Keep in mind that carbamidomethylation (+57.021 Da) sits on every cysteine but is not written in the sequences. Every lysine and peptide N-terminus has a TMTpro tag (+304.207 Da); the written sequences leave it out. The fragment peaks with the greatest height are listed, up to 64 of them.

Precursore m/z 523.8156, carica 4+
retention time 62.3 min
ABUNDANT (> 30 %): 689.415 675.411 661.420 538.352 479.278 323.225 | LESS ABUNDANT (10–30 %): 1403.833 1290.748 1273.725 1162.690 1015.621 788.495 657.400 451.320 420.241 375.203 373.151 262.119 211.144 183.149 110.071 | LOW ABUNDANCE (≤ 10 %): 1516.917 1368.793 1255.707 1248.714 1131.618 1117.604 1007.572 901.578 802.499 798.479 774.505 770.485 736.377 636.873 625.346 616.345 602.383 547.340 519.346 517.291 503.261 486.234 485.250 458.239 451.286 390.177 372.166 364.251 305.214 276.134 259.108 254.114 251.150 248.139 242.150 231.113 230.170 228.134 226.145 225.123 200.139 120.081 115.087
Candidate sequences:
1. SSPLIQFNLLHSK - very high
Modified residues: only the fixed ones
Monoisotopic mass: 2091.2338 Da
Matched intensity: 71%
Bond coverage: 11 of 12
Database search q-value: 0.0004
Protein: AP-2 complex subunit alpha-2 (Ap2a2, P18484)
Location: 516-528
Protein's organism: Rattus norvegicus
Order not shown by the fragments: S1-S2
Peak labels: 110.071 imm. H, 120.081 imm. F, 183.149 internal-PL-CO, 200.139 internal-NL-CO, 211.144 internal-PL, 228.134 internal-NL, 242.150 internal-IQ, 248.139 internal-QF-CO, 251.150 internal-LH, 262.119 internal-FN, 276.134 internal-QF, 305.214 intact tag, 364.251 a1, 375.203 internal-FNL, 390.177 internal-QFN, 451.320 y1, 479.278 b2, 503.261 internal-IQFN, 538.352 y2, 636.873 y8-H2O²⁺, 657.400 y3-H2O, 661.420 a4, 675.411 y3, 689.415 b4, 770.485 y4-H2O, 774.505 a5, 788.495 y4, 798.479 y11-H2O²⁺, 802.499 b5, 901.578 y5, 1015.621 y6, 1162.690 y7, 1273.725 y8-NH3, 1290.748 y8, 1403.833 y9, 1516.917 y10

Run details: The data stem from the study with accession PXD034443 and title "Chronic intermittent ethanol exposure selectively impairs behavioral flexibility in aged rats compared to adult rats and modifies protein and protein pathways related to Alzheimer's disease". Species of origin: Rattus norvegicus. Proteins were cut into peptides with trypsin. Note that the instrument was Q Exactive HF.